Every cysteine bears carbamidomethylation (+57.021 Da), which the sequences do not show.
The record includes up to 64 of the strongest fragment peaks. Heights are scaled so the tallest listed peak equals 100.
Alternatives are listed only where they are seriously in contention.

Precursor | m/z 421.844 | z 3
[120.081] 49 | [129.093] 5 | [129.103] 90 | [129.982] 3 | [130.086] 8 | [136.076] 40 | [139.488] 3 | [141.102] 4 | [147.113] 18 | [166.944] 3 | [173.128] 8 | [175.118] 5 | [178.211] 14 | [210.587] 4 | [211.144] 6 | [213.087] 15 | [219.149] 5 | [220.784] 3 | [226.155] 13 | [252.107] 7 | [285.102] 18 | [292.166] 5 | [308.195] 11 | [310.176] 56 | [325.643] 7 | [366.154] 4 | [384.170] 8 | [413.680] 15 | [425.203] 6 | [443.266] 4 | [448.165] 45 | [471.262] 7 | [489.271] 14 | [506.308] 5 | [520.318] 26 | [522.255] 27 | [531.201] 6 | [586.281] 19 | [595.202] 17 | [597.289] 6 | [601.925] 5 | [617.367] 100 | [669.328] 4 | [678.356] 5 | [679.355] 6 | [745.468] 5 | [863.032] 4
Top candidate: HM[Oxidation]YM[Oxidation]FPDYK
Conf.: confident, 99%
Explained intensity: 54%
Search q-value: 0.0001
Order not shown by the fragments: H1-M2
Fragment assignments: 120.081: Imm-F, 129.103: y1-H2O, 130.086: y1-NH3, 136.076: Imm-Y, 147.113: y1, 285.102: b2, 292.166: y2-H2O, 310.176: y2, 384.170: b3-CH4SO, 425.203: y3, 448.165: b3, 522.255: y4, 531.201: b4-CH4SO, 595.202: b4, 669.328: y5

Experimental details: Species listed for the study: Spodoptera frugiperda and Trichoplusia ni. Enzymatic digestion was performed using trypsin. Processing: isotope clusters collapsed and converted to charge 1; other peaks left as measured.